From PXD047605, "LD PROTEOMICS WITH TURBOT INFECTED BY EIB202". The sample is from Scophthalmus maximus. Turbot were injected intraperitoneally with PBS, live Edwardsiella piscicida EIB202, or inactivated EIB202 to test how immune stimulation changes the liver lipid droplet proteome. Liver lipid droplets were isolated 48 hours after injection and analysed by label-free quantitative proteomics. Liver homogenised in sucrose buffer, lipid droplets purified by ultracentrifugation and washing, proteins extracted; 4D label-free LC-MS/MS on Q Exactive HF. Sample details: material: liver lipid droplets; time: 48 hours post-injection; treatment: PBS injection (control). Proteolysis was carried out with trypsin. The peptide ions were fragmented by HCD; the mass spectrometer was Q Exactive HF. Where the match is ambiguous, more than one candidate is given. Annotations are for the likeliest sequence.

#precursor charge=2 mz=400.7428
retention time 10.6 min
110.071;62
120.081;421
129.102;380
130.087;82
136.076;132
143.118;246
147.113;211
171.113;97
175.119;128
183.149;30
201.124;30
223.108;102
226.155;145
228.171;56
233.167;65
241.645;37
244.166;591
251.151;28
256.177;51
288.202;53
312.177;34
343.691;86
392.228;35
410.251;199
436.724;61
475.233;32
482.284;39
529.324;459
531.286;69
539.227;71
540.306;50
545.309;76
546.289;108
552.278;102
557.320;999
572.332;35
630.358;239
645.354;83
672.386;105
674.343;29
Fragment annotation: 120.081 -> imm(F) | 129.102 -> y1-H2O | 130.087 -> y1-NH3 | 147.113 -> y1 | 226.155 -> y2-H2O | 244.166 -> y2 | 256.177 -> b2 | 392.228 -> parent-NH3²⁺ | 410.251 -> b4 | 529.324 -> a5 | 545.309 -> y5 | 557.320 -> b5
Candidate sequences:
1) RVPGFPK 0.98
Modifications: none | Formula: C38H61N11O8 | Matched intensity: 62% | Backbone bonds with an ion: 4 of 6 | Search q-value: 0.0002 | Measured neutral mass: 799.471 Da